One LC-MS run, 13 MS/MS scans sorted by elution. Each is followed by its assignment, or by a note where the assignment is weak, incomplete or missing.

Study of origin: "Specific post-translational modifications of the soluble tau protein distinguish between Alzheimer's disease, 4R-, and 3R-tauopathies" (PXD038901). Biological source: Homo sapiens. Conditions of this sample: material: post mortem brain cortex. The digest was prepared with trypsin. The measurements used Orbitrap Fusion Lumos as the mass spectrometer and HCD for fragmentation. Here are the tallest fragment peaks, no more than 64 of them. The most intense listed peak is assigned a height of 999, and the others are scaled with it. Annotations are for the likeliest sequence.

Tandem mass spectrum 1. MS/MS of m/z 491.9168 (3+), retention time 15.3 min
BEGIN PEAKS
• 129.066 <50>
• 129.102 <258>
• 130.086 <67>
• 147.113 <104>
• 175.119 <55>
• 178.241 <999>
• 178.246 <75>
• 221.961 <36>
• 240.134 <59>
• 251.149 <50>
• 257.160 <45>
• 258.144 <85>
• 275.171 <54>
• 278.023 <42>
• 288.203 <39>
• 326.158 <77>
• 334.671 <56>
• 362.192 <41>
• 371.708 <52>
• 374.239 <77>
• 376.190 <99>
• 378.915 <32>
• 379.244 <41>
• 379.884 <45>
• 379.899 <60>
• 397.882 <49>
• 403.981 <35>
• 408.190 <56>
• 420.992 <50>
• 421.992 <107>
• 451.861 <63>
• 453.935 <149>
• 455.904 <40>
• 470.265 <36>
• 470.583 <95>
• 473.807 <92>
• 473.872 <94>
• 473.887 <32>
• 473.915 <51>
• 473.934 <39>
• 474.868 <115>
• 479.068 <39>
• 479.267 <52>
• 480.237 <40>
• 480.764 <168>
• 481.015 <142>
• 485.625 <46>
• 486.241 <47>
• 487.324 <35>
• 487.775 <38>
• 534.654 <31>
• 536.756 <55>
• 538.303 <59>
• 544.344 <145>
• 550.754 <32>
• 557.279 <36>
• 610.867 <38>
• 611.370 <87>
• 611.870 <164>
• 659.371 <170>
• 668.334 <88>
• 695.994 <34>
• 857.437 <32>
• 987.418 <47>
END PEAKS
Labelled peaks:
mz,ion
129.10,y1-H2O+
130.09,y1-NH3+
147.11,y1+
257.16,y2-H2O+
258.14,y2-NH3+
275.17,y2+
326.16,b6-NH3++
334.67,b6++
374.24,y3+
379.24,b3+
408.19,b7++
470.58,p-CH4SO+++
486.24,p-NH3+++
487.32,y4+
544.34,y5+
550.75,b10++
659.37,y6+
668.33,b6+
857.44,y8-CH4SO+
987.42,b9+
Ranked matches:
* KLHSSDM(ox)N(deam)GLVQK	99%
PTMs: oxidation on M7 and deamidation on N8
Intensity explained: 30%
Cleavages seen: 8 of 12

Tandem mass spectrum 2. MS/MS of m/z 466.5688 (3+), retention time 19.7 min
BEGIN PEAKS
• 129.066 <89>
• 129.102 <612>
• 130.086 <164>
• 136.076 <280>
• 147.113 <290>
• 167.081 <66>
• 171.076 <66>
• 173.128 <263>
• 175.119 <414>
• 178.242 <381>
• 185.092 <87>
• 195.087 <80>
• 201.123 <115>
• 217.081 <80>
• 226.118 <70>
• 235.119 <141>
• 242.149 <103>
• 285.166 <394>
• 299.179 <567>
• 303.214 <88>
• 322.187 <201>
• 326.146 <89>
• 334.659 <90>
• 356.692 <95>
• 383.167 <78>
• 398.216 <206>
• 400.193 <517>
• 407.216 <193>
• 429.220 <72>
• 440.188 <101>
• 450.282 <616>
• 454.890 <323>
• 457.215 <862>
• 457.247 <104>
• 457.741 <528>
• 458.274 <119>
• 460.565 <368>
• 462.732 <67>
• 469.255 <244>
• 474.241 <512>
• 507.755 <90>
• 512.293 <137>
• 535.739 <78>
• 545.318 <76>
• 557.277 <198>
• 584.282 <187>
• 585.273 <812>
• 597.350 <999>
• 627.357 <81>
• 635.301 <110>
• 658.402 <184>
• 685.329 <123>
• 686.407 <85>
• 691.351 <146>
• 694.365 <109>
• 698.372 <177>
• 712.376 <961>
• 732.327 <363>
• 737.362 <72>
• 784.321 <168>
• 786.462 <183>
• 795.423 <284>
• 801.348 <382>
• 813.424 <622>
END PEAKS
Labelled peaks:
mz,ion
129.10,y1-H2O+
130.09,y1-NH3+
147.11,y1+
217.08,internal TD
285.17,b2+
299.18,y4++
303.21,y2+
334.66,b6-H2O++
356.69,y5++
383.17,b3-NH3+
400.19,b3+
407.22,y6++
429.22,a4+
440.19,b4-NH3+
450.28,y3+
457.22,b4+
460.57,p-H2O+++
462.73,y7-NH3++
557.28,a5+
585.27,b5+
597.35,y4+
694.37,y5-H2O+
712.38,y5+
784.32,b7-NH3+
801.35,b7+
813.42,y6+
Ranked matches:
* RQN(deam)GQTDFFRK	98%
PTMs: deamidation on N3
Intensity explained: 58%
Cleavages seen: 9 of 10

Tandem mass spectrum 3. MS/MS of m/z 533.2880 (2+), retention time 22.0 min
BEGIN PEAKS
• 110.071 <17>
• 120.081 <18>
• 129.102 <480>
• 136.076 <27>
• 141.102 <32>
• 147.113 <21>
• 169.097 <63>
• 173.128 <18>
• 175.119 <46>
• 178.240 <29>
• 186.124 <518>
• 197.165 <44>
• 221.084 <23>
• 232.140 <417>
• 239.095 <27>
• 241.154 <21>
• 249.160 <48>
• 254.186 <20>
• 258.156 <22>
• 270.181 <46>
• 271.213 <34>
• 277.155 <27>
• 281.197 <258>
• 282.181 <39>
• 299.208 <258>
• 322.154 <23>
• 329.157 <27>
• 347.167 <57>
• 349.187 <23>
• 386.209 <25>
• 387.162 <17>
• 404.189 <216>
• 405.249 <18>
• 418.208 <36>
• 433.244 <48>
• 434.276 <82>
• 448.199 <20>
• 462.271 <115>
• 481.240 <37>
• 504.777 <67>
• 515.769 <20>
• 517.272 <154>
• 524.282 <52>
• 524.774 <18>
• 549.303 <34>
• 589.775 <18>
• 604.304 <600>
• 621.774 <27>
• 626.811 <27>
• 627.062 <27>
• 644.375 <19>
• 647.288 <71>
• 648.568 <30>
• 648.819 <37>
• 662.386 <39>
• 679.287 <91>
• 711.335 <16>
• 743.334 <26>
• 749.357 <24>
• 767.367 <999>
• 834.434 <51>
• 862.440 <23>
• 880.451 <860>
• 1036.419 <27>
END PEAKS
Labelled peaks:
mz,ion
136.08,immonium Y
169.10,b2-NH3+
175.12,y1+
186.12,b2+
232.14,y2+
249.16,internal LY-CO
271.21,a3+
277.16,internal LY
281.20,b3-H2O+
282.18,b3-NH3+
299.21,b3+
329.16,y3-H2O+
347.17,y3+
387.16,y4-NH3+
404.19,y4+
405.25,internal KLY
434.28,a4+
462.27,b4+
504.78,y9++
517.27,y5+
524.28,p-H2O++
524.77,p-NH3++
549.30,b5+
604.30,y6+
644.38,b6-H2O+
662.39,b6+
749.36,y7-H2O+
767.37,y7+
834.43,b8+
862.44,y8-H2O+
880.45,y8+
Ranked matches:
* GKLYSLGN(deam)GR	99%
PTMs: deamidation on N8
Intensity explained: 78%
Cleavages seen: 9 of 9

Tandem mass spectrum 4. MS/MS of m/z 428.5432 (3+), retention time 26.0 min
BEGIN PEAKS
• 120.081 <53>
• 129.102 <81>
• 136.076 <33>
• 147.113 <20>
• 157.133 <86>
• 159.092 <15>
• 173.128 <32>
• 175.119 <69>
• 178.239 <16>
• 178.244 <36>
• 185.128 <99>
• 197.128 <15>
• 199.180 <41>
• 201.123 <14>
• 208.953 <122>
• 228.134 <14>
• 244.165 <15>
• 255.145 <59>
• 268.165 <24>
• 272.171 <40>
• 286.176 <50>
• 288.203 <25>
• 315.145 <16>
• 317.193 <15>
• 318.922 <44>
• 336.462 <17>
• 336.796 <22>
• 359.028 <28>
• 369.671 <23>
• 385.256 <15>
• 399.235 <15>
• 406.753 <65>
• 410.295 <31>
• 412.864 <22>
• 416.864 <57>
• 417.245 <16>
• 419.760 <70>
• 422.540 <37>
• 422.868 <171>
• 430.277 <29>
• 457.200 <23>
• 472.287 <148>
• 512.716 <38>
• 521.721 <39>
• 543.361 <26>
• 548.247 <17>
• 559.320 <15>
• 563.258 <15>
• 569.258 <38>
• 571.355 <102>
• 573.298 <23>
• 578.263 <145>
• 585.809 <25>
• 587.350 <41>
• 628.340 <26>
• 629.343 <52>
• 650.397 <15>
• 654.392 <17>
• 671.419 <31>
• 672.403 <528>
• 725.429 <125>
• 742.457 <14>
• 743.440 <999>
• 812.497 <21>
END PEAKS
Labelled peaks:
mz,ion
175.12,y1+
286.18,b5++
288.20,y2+
369.67,b6++
399.24,y3-H2O+
417.25,y3+
422.54,p-H2O+++
422.87,p-NH3+++
457.20,y7++
512.72,y8-H2O++
521.72,y8++
569.26,y9-H2O++
578.26,y9++
Ranked matches:
* KIESLEEEIR with a calcium ion in place of two protons (+37.947 Da) (unlocalised)	75%

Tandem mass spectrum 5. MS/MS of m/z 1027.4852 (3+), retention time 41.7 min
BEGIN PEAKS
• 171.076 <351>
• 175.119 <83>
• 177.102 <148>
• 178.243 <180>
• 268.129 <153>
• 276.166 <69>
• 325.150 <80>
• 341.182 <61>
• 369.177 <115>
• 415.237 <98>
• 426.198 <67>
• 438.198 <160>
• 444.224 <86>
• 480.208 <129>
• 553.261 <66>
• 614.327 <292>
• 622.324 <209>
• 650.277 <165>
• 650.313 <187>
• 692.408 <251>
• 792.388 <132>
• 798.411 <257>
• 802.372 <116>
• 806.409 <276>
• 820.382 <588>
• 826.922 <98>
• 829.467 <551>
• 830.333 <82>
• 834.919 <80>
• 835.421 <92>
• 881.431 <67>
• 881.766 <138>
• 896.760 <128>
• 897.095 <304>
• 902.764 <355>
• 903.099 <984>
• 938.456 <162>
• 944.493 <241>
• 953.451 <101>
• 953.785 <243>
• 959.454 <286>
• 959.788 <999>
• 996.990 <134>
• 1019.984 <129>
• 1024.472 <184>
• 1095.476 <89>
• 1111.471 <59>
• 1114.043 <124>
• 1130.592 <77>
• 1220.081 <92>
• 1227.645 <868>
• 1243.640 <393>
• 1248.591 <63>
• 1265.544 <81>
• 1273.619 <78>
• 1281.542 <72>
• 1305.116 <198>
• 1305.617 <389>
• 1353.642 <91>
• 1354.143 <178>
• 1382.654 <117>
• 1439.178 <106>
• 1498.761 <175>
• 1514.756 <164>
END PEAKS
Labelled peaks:
mz,ion
175.12,y1+
177.10,a2+
268.13,internal P(ox)GP
276.17,y2+
325.15,internal GPP(ox)G
341.18,internal GLP(ox)G
369.18,internal PP(ox)GT
415.24,y7++
438.20,internal P(ox)GPP(ox)G
480.21,internal PP(ox)GPD
553.26,internal P(ox)GPDGL
614.33,y11++
692.41,y6+
798.41,y15++
826.92,y16++
829.47,y7+
944.49,y8+
959.45,y29+++
1019.98,y20-H2O++
1024.47,b11+
1114.04,y22++
1130.59,y10+
1220.08,y24++
1227.65,y11+
1248.59,y25++
1305.12,y26++
1305.62,y26++ isotope
1353.64,y27++
1354.14,y27++ isotope
1498.76,y14+
Ranked matches:
* GFP(ox)GPP(ox)GPDGLP(ox)GSM(ox)GPP(ox)GTPSVDHGFLVTR	35%
* GFP(ox)GPP(ox)GPDGLP(ox)GSMGP(ox)P(ox)GTPSVDHGFLVTR	15%
* GFP(ox)GPP(ox)GPDGLP(ox)GSMGPP(ox)GTP(ox)SVDHGFLVTR	15%

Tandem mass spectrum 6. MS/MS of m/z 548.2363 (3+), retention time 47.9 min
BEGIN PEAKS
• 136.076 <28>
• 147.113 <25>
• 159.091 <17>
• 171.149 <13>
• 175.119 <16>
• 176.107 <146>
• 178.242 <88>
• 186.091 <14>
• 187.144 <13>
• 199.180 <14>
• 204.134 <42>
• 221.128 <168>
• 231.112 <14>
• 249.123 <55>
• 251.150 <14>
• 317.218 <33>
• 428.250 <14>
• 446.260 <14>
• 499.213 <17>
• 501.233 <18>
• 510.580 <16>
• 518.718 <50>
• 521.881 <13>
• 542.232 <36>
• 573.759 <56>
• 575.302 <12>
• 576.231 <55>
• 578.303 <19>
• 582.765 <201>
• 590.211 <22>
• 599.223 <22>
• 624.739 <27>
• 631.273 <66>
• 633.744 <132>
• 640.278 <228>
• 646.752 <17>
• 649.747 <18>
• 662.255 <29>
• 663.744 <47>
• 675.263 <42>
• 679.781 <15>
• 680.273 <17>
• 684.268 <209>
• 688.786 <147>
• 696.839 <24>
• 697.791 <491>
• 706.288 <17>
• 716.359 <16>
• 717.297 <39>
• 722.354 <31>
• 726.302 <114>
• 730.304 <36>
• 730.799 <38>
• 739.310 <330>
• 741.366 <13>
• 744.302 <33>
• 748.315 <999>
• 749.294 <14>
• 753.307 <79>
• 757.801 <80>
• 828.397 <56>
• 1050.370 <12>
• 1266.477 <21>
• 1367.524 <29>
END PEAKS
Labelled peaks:
mz,ion
136.08,immonium Y
147.11,y1+
204.13,y2+
221.13,a2+
231.11,b2-H2O+
249.12,b2+
317.22,y3+
428.25,y4-H2O+
446.26,y4+
499.21,y12+++
501.23,y8++
542.23,p-H2O+++
573.76,y9-H2O++
582.77,y9++
631.27,y10-H2O++
640.28,y10++
688.79,y11-H2O++
697.79,y11++
739.31,y12-H2O++
748.32,y12++
Ranked matches:
* FTDDYQLFEELGK with a calcium ion in place of two protons (+37.947 Da) (unlocalised)	90%

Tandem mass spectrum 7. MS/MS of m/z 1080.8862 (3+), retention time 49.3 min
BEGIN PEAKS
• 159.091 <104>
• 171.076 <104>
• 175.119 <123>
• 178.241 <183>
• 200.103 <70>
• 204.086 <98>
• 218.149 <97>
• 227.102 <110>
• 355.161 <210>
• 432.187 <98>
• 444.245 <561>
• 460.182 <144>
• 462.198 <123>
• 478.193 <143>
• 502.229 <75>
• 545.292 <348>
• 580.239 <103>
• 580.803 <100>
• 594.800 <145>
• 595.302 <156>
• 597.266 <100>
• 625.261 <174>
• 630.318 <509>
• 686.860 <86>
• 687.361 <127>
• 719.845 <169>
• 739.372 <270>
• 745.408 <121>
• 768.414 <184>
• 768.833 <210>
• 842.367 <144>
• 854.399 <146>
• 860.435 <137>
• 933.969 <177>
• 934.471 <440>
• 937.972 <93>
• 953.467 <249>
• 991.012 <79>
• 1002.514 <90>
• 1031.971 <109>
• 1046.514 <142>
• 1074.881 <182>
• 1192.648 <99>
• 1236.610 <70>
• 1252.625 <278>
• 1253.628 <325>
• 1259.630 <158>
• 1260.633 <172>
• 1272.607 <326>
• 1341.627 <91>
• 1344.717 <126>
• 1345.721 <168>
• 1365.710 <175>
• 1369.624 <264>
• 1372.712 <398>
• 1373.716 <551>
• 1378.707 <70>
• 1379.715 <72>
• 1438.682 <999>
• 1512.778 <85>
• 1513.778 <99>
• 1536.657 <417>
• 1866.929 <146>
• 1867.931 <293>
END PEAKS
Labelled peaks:
mz,ion
159.09,immonium W
175.12,y1+
355.16,internal PEQ
502.23,internal PEQF
594.80,b9++
595.30,b9++ isotope
630.32,b10++
686.86,b11++
687.36,b11++ isotope
739.37,y7+
768.41,b6+
854.40,y8+
933.97,y17++
934.47,y17++ isotope
953.47,y9+
1002.51,b8+
1252.63,y12+
1253.63,y12+ isotope
1259.63,b10+
1260.63,b10+ isotope
1344.72,a11+
1345.72,a11+ isotope
1365.71,y13+
1372.71,b11+
1373.72,b11+ isotope
1512.78,y14+
1513.78,y14+ isotope
1866.93,y17+
1867.93,y17+ isotope
Ranked matches:
* RFLVHDSFWALPEQFLGNKVDSYGGSLR selected as M+2	75%
* RFLVHDSFWALPEQ(deam)FLGNKVDSYGGSLR selected as M+1	15%

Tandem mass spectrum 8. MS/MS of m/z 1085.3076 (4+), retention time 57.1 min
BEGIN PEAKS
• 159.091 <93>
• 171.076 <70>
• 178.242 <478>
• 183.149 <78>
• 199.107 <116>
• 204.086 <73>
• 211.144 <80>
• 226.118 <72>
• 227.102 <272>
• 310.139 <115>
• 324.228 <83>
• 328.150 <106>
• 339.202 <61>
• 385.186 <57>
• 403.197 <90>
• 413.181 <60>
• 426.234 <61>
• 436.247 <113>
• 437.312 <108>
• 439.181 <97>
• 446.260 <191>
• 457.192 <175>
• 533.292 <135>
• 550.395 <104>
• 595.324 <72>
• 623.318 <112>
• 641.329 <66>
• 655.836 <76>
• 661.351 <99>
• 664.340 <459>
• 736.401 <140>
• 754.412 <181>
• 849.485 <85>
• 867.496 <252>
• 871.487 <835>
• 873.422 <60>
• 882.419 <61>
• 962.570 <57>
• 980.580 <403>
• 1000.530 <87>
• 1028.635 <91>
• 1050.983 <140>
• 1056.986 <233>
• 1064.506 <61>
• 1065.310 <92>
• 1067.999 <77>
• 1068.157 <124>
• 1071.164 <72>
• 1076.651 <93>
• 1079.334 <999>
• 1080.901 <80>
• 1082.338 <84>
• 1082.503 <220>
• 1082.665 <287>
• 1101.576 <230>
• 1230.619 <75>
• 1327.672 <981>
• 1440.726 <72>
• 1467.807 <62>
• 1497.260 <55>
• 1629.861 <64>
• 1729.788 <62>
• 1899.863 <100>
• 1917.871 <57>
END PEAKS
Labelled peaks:
mz,ion
159.09,immonium W
183.15,internal PL-CO
199.11,internal PT
211.14,internal PL
226.12,internal PQ
227.10,internal PE
310.14,internal PET-H2O
324.23,internal PLI
328.15,internal PET
339.20,internal LPQ
413.18,b4-H2O+
426.23,internal PLQS
436.25,y8++
437.31,internal PLIL
446.26,y4+
457.19,internal PETE
533.29,y5+
550.40,internal PLILL
623.32,b6-H2O+
641.33,b6+
661.35,y6+
664.34,y12++
736.40,b7-H2O+
754.41,b7+
849.49,b8-H2O+
867.50,b8+
871.49,y8+
962.57,b9-H2O+
980.58,b9+
1000.53,y9+
1101.58,y10+
1230.62,y11+
1327.67,y12+
1440.73,b26-NH3++
1497.26,b27-NH3++
1629.86,b15+
Ranked matches:
* EGPFPLILLPQFGGYWIEGTNHEITSIPETEPLQSPTTK selected as M+1	90%
PTMs: none
Intensity explained: 61%
Cleavages seen: 13 of 38

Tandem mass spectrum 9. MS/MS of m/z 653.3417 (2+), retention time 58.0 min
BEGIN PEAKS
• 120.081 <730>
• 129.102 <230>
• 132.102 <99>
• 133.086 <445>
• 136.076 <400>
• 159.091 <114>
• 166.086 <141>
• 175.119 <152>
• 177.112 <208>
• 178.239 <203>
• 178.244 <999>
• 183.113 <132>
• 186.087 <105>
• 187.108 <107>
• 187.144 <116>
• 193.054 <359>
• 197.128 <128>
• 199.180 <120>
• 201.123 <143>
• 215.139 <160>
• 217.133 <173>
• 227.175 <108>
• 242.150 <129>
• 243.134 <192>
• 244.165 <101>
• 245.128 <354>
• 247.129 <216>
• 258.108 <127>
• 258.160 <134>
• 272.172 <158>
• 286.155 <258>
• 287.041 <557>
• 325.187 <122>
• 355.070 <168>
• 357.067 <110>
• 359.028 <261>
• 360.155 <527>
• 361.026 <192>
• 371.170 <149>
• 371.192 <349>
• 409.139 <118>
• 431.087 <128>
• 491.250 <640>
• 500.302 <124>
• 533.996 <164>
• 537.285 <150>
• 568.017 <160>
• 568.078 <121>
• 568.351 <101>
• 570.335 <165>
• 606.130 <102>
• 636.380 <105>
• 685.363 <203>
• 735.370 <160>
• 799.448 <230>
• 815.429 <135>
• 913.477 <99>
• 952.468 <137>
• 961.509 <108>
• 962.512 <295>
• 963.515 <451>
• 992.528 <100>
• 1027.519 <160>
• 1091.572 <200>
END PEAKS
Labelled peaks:
mz,ion
120.08,immonium F
132.10,y1+
215.14,a2+
243.13,b2+
247.13,y2+
371.19,b3+
491.25,y4+
735.37,y6+
815.43,b7+
Ranked matches:
* LEQISPFPFDL	50%
* IEQLSPFPFDL	50%

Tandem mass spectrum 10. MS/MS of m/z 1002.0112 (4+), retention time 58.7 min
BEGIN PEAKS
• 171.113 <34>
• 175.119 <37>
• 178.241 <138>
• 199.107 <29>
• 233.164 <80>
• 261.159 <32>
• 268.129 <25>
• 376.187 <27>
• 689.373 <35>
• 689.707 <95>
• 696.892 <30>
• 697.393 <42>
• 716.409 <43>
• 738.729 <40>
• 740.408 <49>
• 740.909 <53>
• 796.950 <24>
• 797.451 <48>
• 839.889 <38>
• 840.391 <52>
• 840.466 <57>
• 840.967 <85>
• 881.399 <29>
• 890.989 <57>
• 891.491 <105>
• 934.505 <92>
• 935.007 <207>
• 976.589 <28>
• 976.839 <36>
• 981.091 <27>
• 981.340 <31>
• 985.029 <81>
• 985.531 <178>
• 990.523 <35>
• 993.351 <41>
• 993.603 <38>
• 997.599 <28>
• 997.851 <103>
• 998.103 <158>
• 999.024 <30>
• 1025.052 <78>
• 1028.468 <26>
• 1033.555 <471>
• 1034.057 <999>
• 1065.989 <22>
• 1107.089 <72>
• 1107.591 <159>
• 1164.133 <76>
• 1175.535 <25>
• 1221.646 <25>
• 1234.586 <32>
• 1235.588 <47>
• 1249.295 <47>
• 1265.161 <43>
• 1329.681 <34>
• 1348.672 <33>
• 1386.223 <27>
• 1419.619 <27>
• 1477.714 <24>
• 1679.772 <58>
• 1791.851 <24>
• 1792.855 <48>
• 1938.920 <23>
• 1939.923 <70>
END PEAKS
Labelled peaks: -
Ranked matches: not identified

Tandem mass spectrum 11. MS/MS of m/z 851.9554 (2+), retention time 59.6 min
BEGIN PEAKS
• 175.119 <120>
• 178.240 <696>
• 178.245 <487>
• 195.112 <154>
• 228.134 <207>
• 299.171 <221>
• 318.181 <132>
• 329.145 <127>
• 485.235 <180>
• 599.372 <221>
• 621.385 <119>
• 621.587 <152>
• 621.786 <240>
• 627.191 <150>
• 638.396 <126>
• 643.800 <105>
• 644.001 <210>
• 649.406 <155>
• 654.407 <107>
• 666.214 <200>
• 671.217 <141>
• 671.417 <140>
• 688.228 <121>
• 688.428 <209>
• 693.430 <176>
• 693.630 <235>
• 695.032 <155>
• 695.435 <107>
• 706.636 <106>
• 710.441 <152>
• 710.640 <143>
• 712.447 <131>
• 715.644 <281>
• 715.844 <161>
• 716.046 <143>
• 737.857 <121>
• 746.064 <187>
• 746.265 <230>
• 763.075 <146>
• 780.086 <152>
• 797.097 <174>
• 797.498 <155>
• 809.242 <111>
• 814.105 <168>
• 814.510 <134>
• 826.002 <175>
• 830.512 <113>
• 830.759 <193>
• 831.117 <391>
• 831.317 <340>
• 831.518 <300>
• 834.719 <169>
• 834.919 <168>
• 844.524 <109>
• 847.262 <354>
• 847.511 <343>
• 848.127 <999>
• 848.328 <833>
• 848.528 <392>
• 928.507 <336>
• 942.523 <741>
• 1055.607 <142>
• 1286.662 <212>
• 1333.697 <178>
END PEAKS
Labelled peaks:
mz,ion
175.12,y1+
228.13,b2+
299.17,b3+
485.24,b5+
942.52,y8+
1055.61,y9+
1333.70,y11+
Ranked matches:
* (carb)-IAAADYIPTVEDILR	35%

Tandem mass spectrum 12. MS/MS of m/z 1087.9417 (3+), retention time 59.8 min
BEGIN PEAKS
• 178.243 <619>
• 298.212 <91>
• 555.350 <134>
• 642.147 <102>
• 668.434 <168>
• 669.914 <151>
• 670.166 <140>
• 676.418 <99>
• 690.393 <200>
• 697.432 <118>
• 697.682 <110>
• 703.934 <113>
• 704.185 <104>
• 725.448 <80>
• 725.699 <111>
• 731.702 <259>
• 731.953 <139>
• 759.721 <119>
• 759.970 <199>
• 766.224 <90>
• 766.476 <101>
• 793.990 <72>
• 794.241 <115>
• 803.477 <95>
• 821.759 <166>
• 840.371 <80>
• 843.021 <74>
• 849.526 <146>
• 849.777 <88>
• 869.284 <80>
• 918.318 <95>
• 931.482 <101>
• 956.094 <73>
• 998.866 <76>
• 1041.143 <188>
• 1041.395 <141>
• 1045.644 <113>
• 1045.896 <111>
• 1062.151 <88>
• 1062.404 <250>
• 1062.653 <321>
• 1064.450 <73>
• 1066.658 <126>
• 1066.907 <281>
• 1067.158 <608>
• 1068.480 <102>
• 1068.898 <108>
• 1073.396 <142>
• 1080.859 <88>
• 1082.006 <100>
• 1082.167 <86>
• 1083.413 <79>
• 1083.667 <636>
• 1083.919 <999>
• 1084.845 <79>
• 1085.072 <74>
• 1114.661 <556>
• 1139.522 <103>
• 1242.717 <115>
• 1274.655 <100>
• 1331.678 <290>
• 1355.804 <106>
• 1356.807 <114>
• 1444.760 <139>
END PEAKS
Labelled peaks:
mz,ion
298.21,b3+
555.35,b6+
668.43,b7+
690.39,y6+
803.48,y7+
1114.66,y10+
1242.72,y11+
1355.80,y12+
1356.81,y12+ isotope
Ranked matches:
* ALLVTGIPEGLEQADVEAVLQPTLLPLGTFR selected as M+1	90%
PTMs: none
Intensity explained: 15%
Cleavages seen: 8 of 30

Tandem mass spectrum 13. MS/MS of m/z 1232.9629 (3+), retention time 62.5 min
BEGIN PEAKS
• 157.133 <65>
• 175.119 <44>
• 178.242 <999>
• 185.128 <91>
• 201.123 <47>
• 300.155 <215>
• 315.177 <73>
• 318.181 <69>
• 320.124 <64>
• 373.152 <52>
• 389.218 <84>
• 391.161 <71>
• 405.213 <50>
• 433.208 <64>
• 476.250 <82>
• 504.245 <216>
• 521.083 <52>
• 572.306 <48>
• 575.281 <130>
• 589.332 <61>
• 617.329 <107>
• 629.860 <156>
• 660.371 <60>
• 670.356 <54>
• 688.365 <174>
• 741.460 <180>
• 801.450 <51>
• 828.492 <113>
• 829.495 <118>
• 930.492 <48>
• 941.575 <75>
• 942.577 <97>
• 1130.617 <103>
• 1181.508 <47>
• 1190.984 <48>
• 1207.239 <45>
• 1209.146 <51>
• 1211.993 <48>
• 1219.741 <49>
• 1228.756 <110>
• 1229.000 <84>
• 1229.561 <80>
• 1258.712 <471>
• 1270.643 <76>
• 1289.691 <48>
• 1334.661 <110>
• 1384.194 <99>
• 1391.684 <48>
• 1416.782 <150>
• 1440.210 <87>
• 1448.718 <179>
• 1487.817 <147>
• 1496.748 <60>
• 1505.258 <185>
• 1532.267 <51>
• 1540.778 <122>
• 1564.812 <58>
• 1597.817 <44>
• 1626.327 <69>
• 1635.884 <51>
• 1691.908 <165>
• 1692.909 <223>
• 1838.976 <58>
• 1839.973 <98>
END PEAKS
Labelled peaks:
mz,ion
157.13,a2+
185.13,b2+
201.12,internal LS
300.16,b3+
318.18,internal FGL
320.12,internal DFG
389.22,internal FGLA
391.16,internal ADFG
433.21,internal DFGL
476.25,a5+
504.25,b5+
589.33,a6+
617.33,b6+
629.86,y11++
660.37,a7+
670.36,b7-H2O+
688.37,b7+
741.46,y6+
801.45,b8+
828.49,y7+
829.50,y7+ isotope
930.49,b9+
941.58,y8+
1258.71,y11+
1334.66,y24++
1384.19,y25++
1416.78,y13+
1440.21,y26-NH3++
1448.72,y26++
1487.82,y14+
1496.75,y27-NH3++
1505.26,y27++
1532.27,y28-NH3++
1540.78,y28++
1691.91,y16+
1692.91,y16+ isotope
1838.98,y17+
1839.97,y17+ isotope
Ranked matches:
* LADFGLAIEVQGDQQAW(ox)FGFAGTPGYLSPEVLRK	65%